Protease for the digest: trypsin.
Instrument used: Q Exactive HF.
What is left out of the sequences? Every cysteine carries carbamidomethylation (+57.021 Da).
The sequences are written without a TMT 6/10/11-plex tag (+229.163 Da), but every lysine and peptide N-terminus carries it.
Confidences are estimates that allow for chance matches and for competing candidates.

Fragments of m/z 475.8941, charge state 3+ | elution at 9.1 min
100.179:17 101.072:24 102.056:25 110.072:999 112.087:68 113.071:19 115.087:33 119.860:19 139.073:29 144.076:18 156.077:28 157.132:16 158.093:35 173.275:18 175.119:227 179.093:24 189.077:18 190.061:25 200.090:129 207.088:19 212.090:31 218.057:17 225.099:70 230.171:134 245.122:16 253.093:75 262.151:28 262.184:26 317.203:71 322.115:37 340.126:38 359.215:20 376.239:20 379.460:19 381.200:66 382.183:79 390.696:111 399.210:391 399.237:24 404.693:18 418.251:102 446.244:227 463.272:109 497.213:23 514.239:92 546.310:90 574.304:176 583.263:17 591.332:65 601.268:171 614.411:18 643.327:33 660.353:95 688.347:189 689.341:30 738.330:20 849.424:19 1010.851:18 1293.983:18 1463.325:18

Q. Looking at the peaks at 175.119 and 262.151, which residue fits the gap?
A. The step is 87.032; serine (S) has residue mass 87.032 and matches it.

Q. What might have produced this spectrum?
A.
1. SEQNHSDHSR, near certain

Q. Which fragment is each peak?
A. 110.072 [imm H]; 399.210 [y3]; 175.119 [y1]; 446.244 [b2]; 688.347 [b4]; 574.304 [b3]; 601.268 [y5]; 230.171 [whole tag]; 418.251 [a2]; 660.353 [a4]; 514.239 [y4]; 546.310 [a3]; 382.183 [y3-NH3]; 253.093 [DH internal]; 317.203 [b1]; 225.099 [HS internal]; 112.087 [imm R-NH3]; 381.200 [y3-H2O]; 340.126 [HSD internal]; 322.115 [HSD-H2O internal]; 158.093 [y1-NH3]; 262.151 [y2]; 102.056 [imm E]; 101.072 [imm Q]; 497.213 [y4-NH3]; 738.330 [y6]; 207.088 [HS-H2O internal]; 404.693 [b5-NH3 2+]; 583.263 [y5-H2O]; 245.122 [y2-NH3]

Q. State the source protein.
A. Phytanoyl-CoA dioxygenase domain-containing protein 1 (Phyhd1, Q9DB26), residues 248 to 257.